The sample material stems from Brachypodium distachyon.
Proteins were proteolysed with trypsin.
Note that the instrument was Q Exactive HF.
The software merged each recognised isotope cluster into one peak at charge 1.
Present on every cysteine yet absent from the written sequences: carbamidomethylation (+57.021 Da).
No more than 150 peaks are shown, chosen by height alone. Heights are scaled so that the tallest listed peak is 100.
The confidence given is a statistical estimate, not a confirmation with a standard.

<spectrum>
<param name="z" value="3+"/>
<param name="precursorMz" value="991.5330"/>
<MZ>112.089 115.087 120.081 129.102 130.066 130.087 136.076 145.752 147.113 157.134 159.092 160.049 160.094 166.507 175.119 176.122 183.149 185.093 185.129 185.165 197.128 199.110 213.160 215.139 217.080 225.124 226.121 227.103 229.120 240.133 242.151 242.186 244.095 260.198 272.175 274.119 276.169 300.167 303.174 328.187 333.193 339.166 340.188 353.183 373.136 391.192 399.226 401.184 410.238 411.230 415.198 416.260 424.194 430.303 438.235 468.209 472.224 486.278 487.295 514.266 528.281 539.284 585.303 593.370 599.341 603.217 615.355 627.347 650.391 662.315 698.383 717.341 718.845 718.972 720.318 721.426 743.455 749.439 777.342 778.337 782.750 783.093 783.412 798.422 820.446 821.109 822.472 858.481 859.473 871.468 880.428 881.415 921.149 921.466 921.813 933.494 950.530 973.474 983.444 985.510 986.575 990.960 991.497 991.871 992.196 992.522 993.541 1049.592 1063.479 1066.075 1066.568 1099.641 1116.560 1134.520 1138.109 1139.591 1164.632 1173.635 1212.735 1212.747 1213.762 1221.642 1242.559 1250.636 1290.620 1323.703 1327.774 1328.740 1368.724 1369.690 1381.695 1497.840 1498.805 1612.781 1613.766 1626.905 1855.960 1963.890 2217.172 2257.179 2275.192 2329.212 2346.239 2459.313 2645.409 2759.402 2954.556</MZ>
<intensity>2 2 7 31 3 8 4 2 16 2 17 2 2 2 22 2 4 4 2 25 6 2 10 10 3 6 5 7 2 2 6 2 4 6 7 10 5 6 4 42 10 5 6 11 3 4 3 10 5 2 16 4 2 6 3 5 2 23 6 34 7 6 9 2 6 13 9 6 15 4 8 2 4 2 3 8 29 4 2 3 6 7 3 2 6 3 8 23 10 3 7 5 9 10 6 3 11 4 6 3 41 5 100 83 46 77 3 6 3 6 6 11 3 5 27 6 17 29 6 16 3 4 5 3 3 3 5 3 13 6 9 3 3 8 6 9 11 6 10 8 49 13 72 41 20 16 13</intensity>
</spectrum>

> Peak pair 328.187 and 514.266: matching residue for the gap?
The observed gap, 186.079, agrees with the residue mass of tryptophan (W), 186.079.

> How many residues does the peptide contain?
The peptide is 26 residues long.

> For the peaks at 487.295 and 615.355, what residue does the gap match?
Here the gap is 128.060, a match for glutamine (Q) with its residue mass of 128.059.

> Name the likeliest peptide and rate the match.
IVDWLAGSFKNDEGIDLLKDKQALQR
Confidence: 99%

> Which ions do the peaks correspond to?
120.08 imm. F | 157.13 int. LA-CO | 159.09 imm. W | 160.09 imm. W 13C | 175.12 y1 | 176.12 y1 13C | 185.13 int. LA | 185.17 a2 | 213.16 b2 | 229.12 int. ID | 242.15 int. LQ | 242.19 int. LK | 272.18 int. WL-CO | 276.17 int. FK | 300.17 int. WL | 303.17 y2 | 328.19 b3 | 399.23 int. GIDL | 401.18 int. VDW | 415.20 int. DWL | 416.26 y3 | 487.30 y4 | 514.27 b4 | 615.36 y5 | 627.35 b5 | 698.38 b6 | 743.46 y6 | 749.44 y13++ | 858.48 y7 | 871.47 y15++ | 985.51 p-H2O+++ | 986.58 y8 | 1066.08 y18++ | 1066.57 y18++ 13C | 1099.64 y9 | 1138.11 y20++ | 1164.63 y21-H2O++ | 1173.64 y21++ | 1212.75 y10 | 1221.64 y22-NH3++ | 1327.77 y11 | 1626.91 y14 | 1855.96 y16 | 2257.18 y20-H2O | 2275.19 y20 | 2329.21 y21-NH3 | 2346.24 y21 | 2459.31 y22 | 2645.41 y23

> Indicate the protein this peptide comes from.
Uncharacterized protein (LOC100825296, I1HKJ4), residues 276 to 301.